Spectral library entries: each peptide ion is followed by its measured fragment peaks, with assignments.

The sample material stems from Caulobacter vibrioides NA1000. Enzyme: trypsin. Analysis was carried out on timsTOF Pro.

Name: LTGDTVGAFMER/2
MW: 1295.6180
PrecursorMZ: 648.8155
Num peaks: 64
229.115 7
274.102 6
300.152 38
304.161 7 y(2)
328.160 9
366.169 6
376.226 7
380.188 6
387.184 15 b(4)
400.179 13
409.239 7
414.236 10
436.220 15
464.233 11
507.261 15
513.772 13
515.203 8
532.327 7
532.729 8
533.284 6
541.780 7
543.251 10
545.257 7
570.293 22
579.296 10
581.672 8
583.283 12
587.304 14 b(6)
620.805 6
621.301 27
630.819 6
639.312 16
651.285 7
698.296 7
699.655 6
710.326 56 y(6)
711.308 16
717.326 8
735.347 24
736.313 9
736.348 45
758.424 28
759.375 8
782.425 11
784.416 8
809.388 22
809.402 16 y(7)
873.445 18
882.415 100
910.437 27 y(8)
918.324 11
927.472 13
996.498 16
997.489 8
1029.540 8
1067.539 29
1082.495 37 y(10)
1165.564 7
1182.553 43
1183.533 21 y(11)
1278.606 14
1295.626 61
1296.529 14
1297.608 34
How sure: high, 99%

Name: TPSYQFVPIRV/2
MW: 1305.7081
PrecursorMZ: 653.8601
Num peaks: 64
233.124 10
286.137 21 b(3)
376.169 11
379.150 19
380.994 8
381.158 9
385.259 7
389.138 11
390.160 11
419.188 12
421.257 27 y(7)-NH3++
431.192 16 b(4)-H2O
449.196 13 b(4)
460.204 11
472.273 12
476.213 14 PSYQ internal
476.263 13
479.229 15
484.318 38 y(4)
484.335 10
499.805 17
511.254 8
514.733 18
545.235 8
546.252 10
547.771 8
554.801 9 y(9)++
556.317 7
559.245 26 b(5)-H2O
563.736 8
567.321 8
568.774 11
577.262 45 b(5)
583.393 58 y(5)
591.351 8
595.818 7
606.807 7
622.834 13
623.277 9
624.283 15
641.294 10
642.281 7
644.849 27 p-H2O++
645.340 27 p-NH3++
676.334 9
696.333 7 a(6)
722.361 13
724.328 17 b(6)
726.330 10
730.459 99 y(6)
802.404 10
823.398 43 b(7)
841.500 12 y(7)-NH3
842.536 8
853.409 7
858.521 80 y(7)
868.514 7
877.484 7
1021.583 15 y(8)
1108.618 26 y(9)
1109.608 32
1109.655 10
1205.675 100 y(10)
1207.656 57
How sure: high, 99%

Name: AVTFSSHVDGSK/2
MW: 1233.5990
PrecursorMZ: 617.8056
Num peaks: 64
249.122 2 TF internal
272.150 2
273.154 2 y(3)-H2O
320.147 3
334.343 3
341.220 3
348.193 2 VTF internal
357.174 3
358.172 4
373.219 3
401.215 3 b(4)-H2O
406.116 3
406.193 4 y(4)
408.694 8 y(8)++
409.195 9
413.199 3
419.224 2 b(4)
424.182 2
426.220 2
445.228 2
448.636 2
458.714 2
473.220 2 y(9)-H2O++
505.250 9
517.262 3
523.749 3 y(10)-H2O++
524.251 8
526.275 2
529.247 2
532.753 29 y(10)++
557.243 2
558.272 3
560.283 2
580.320 2
584.252 2
587.276 2
599.794 2
600.295 2
601.327 2
601.786 3
608.798 3 p-H2O++
609.263 2
609.305 8
620.312 2
642.319 15 y(6)
670.280 2
673.296 2
712.343 7 b(7)-H2O
729.350 15 y(7)
729.393 2
731.333 2
774.347 3
816.341 4
816.384 36 y(8)
829.414 3 b(8)
918.399 4
933.450 2
944.450 5 b(9)
946.446 2
963.452 32 y(9)
964.442 7
1064.504 56 y(10)
1106.519 3
1234.605 100 p
How sure: high, 99%